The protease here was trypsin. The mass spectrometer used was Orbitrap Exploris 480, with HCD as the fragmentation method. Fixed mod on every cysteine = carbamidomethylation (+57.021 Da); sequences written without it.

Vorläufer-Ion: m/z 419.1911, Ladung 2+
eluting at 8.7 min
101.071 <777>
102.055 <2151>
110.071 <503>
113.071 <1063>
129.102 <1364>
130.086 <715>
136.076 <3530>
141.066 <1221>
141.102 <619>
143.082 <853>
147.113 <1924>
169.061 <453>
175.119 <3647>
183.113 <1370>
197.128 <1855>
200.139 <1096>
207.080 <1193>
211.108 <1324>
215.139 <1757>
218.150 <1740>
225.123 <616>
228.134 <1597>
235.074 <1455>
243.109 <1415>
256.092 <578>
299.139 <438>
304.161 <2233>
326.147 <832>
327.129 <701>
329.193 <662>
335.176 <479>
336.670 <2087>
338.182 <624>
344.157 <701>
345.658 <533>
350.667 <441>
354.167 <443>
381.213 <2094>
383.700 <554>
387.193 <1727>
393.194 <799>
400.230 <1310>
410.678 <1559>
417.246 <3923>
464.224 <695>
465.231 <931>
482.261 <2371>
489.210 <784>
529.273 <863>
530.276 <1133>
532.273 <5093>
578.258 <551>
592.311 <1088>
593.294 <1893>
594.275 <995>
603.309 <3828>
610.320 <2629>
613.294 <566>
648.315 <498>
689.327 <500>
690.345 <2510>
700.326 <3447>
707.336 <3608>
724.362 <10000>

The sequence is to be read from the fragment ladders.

With m/z 419.1911 and charge 2+, the precursor has a neutral mass of 836.368 Da.

y series from the C-terminal end, starting value H2O + H+ (19.018):
y1 175.119: +156.101 = R
y2 304.161: +129.042 = E
y3 417.246: +113.085 = L/I
y4 532.273: +115.027 = D
y5 603.309: +71.036 = A
y6 690.345: +87.036 = S
Delta (MH+ - last y): 147.03 = M(+15.99)

Spectrum assigned to M[+15.9949]SADLER (calc. 836.370 Da). The ladders do not distinguish L from I.

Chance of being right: 0.99
Peak assignments: y4 = 532.273; y3 = 417.246; y5 = 603.309; y1 = 175.119; y6 = 690.345; y2 = 304.161; imm(E) = 102.055; y6-H2O++ = 336.670; prec-CH4SO++ = 387.193; prec-NH3++ = 410.678; b2 = 235.074; a2 = 207.080